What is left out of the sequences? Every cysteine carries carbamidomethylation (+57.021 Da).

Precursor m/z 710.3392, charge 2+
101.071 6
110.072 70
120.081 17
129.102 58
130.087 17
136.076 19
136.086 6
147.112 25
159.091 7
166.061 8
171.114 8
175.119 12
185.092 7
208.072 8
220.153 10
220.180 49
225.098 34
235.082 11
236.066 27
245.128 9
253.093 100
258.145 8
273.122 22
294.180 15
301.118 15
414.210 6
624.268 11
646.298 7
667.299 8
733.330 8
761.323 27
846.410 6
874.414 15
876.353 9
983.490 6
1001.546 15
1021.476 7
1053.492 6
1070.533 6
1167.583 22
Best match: DHPSFEYHIFK
How sure: very high
Modifications: none
Calculated mass: 1418.6619 Da
Precursor error: +1.4 ppm
Explained intensity: 64%
Backbone bonds with an ion: 6 of 10
From protein: Elongation factor 1-gamma, putative (PF3D7_1338300, A0A5K1K967)
Location: 366-376
Organism: Plasmodium falciparum
Peak annotations: 147.112 is y1 +K | 294.180 is y2 +F | 983.490 is y7 | 1070.533 is y8 +S | 1167.583 is y9 +P | 253.093 is b2 +DH | 876.353 is b7 | 129.102 is y1-H2O | 130.087 is y1-NH3 | 1053.492 is y8-NH3 | 235.082 is b2-H2O | 225.098 is a2 | 185.092 is PS internal | 414.210 is YHI internal | 624.268 is PSFEY internal | 761.323 is PSFEYH internal | 110.072 is Imm-H | 120.081 is Imm-F | 136.076 is Imm-Y

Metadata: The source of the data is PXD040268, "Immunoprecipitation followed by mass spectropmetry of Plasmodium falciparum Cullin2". The sample is from Plasmodium falciparum 3D7. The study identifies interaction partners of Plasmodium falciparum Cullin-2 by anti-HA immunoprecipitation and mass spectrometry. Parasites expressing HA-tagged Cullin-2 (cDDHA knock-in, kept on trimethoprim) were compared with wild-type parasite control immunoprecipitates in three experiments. Saponin-isolated parasites lysed in NP-40 buffer, anti-HA immunoprecipitation with protein A/G beads, SDS elution, in-gel stacking, trypsin digestion; LC-MS/MS on Q Exactive HF with HCD fragmentation. Recorded for this sample: material: asexual blood-stage parasites (saponin-isolated); genotype: PfCullin-2-cDDHA knock-in (HA-tagged); treatment: bait PfCullin-2-HA; extract: anti-HA immunoprecipitate. Proteins were proteolysed with trypsin. Precursors were fragmented using HCD; instrument: Q Exactive HF.